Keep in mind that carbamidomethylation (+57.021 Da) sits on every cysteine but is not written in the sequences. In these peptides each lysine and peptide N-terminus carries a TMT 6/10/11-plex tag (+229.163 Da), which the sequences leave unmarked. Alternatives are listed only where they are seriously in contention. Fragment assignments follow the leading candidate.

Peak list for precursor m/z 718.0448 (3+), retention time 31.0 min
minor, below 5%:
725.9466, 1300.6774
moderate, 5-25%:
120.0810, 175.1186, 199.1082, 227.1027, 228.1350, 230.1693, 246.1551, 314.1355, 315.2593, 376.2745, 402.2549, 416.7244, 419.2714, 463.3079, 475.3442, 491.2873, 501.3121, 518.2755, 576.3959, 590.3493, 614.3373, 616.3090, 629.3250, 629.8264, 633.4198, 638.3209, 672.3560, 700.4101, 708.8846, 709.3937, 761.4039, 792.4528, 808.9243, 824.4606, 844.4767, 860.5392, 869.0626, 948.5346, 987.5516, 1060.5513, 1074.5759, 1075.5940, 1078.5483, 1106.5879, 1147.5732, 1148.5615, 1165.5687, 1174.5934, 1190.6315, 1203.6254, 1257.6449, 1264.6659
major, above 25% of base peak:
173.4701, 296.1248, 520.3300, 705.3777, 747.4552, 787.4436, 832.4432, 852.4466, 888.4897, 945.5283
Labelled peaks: 175.1186 = y1 | 501.3121 = y5 | 700.4101 = y7 | 787.4436 = y8 | 888.4897 = y9 | 987.5516 = y10 | 1074.5759 = y11 | 1203.6254 = y12 | 1300.6774 = y13 | 491.2873 = b2 | 590.3493 = b3 | 705.3777 = b4 | 852.4466 = b5 | 1078.5483 = b7 | 1165.5687 = b8 | 1264.6659 = b9 | 1060.5513 = b7-H2O | 1147.5732 = b8-H2O | 1148.5615 = b8-NH3 | 199.1082 = internal PE-CO | 227.1027 = internal PE | 296.1248 = internal PES-H2O | 314.1355 = internal PES | 120.0810 = Imm-F | 230.1693 = whole tag
Shortlist:
  FNVDFPESVTSAQAAAIR	99%
Formula: C93[13C]4H151N24[15N]O30
Precursor mass error: -1.7 ppm
Bonds covered: 12 of 17
Protein's organism: Chlamydomonas reinhardtii
Neutral mass: 2151.113 Da
Order taken from the database: F1-N2, A12-Q13, A14-I17

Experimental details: Source species: Chlamydomonas reinhardtii. Sample details: material: extracellular vesicles from culture medium. Cleavage enzyme: trypsin. The mass spectrometer used was Orbitrap Fusion, with HCD as the fragmentation method.